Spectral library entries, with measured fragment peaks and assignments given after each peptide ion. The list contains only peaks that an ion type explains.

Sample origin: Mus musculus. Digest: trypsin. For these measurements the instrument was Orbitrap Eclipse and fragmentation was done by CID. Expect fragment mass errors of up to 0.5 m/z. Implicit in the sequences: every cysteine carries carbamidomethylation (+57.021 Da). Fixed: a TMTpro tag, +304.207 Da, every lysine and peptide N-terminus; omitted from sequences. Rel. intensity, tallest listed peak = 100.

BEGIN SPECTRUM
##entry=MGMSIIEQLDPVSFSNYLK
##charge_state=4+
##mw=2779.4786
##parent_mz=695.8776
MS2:
654.49 (100.0) "b9²⁺"
737.60 (73.1) "y10²⁺"
451.40 (46.0) "y1"
564.49 (32.7) "y2"
824.52 (31.1) "b5"
937.57 (19.7) "b6"
858.30 (15.2) "y12²⁺"
598.04 (14.8) "b8²⁺"
565.55 (12.3) "y2 iso1"
794.12 (12.1) "y11²⁺"
1109.21 (11.9) "b17²⁺"
910.60 (11.1) "y5-H2O"
728.60 (9.7) "y10-H2O²⁺"
452.41 (9.5) "y1 iso1"
624.37 (8.8) "b3"
1307.64 (8.6) "b9"
727.61 (8.2) "y3"
918.09 (7.3) "b14-H2O²⁺"
END SPECTRUM
Confidence: 99%

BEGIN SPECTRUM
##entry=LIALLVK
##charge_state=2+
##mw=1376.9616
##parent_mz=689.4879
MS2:
847.67 (100.0) "y5"
451.49 (97.7) "y1"
960.76 (94.7) "y6"
828.71 (92.6) "b5"
418.26 (80.3) "b1"
550.49 (77.4) "y2"
531.57 (75.2) "b2"
927.74 (72.4) "b6"
663.60 (67.5) "y3"
602.57 (65.3) "b3"
715.55 (61.0) "b4"
680.57 (47.0) "prec-H2O²⁺"
776.57 (41.8) "y4"
390.42 (20.2) "a1"
848.56 (12.6) "y5 iso1"
961.64 (11.8) "y6 iso1"
503.42 (7.4) "a2"
928.70 (7.0) "b6 iso1"
800.63 (7.0) "a5"
419.17 (5.2) "b1 iso1"
END SPECTRUM
Confidence: 99%

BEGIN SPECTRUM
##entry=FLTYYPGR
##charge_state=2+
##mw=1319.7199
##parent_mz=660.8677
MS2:
992.58 (100.0) "b5"
829.39 (63.6) "b4"
869.60 (61.4) "y7"
452.43 (49.2) "b1"
565.55 (40.4) "b2"
652.05 (36.1) "prec-H2O²⁺"
756.38 (33.5) "y6"
547.33 (27.6) "b2-H2O"
424.52 (15.5) "a1"
757.35 (15.4) "y6 iso1"
1146.57 (12.7) "b7"
END SPECTRUM
Confidence: 95%